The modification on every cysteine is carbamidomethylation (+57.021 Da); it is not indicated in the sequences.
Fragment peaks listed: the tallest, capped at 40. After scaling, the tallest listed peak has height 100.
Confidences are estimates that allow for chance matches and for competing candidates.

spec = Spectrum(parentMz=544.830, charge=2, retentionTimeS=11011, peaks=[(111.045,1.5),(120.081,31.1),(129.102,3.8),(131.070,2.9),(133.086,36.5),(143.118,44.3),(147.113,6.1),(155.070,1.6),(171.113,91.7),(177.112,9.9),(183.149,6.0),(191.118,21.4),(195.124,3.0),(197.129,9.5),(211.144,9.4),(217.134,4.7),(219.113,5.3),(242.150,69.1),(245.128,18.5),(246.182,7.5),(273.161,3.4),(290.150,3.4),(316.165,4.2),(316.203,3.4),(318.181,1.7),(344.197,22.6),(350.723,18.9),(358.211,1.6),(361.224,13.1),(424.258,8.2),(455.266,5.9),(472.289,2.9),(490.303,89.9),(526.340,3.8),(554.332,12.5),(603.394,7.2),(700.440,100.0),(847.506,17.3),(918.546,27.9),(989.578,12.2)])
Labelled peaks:
  147.113 y1
  246.182 y2
  490.303 y4
  700.440 y6
  350.723 y6^2+
  847.506 y7
  424.258 y7^2+
  918.546 y8
  989.578 y9
  171.113 b2
  242.150 b3
  129.102 y1-H2O
  472.289 y4-H2O
  143.118 a2
  183.149 internal PL-CO
  191.118 internal AF-CO
  211.144 internal PL
  217.134 internal FP-CO
  219.113 internal AF
  245.128 internal FP
  290.150 internal AAF
  316.165 internal AFP
  344.197 internal PFV
  358.211 internal FPL
  455.266 internal FPLP
  554.332 internal PLPFV
  120.081 immonium F
Best hit: VAAFPLPFVK
Confidence: 99%
Mods: none
Matched intensity: 87%
Protein match: Glycine dehydrogenase (decarboxylating), mitochondrial (GLDC, P23378)
Observed mass: 1087.645 Da
Residues whose order the peaks leave open: P5-L6, P7-F8

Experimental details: Source species: Homo sapiens. Conditions of this sample: method: Q Exactive, LC-MS/MS. Fragmentation | HCD.